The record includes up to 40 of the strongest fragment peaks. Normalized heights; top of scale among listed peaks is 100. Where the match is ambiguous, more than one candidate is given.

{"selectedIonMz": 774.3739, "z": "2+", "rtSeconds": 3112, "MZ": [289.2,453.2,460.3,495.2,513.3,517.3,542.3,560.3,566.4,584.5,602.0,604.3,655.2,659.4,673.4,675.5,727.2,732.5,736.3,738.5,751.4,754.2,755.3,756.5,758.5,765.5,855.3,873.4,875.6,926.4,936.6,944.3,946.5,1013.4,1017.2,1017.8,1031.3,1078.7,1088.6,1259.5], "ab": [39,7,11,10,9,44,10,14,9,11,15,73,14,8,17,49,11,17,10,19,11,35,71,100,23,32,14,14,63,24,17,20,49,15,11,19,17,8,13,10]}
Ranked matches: {"LGSDSAAAVTASGGNGGR": "99%"}
Mods: none | Elemental formula: C60H102N22O26 | Monoisotopic mass: 1546.7336 Da | Explained intensity: 55% | Backbone bonds with an ion: 6 of 17 | Species: Trichonephila clavipes
Matched peaks: [(604.3, "y7"), (875.6, "y10"), (946.5, "y11"), (675.5, "y8"), (517.3, "y6"), (289.2, "y3"), (765.5, "precursor-H2O^2"), (926.4, "b11-H2O"), (944.3, "b11"), (1031.3, "b12"), (673.4, "b8"), (1013.4, "b12-H2O"), (855.3, "b10-H2O"), (873.4, "b10"), (655.2, "b8-H2O"), (1088.6, "y13 or b13"), (460.3, "y5 or b5"), (1259.5, "b15"), (513.3, "b6-H2O")]

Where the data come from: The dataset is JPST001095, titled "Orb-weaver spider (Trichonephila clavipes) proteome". Material from Trichonephila clavipes was analysed. Proteolytic enzyme: trypsin. Measured on LTQ Orbitrap. Expect fragment mass errors of up to 0.5 m/z.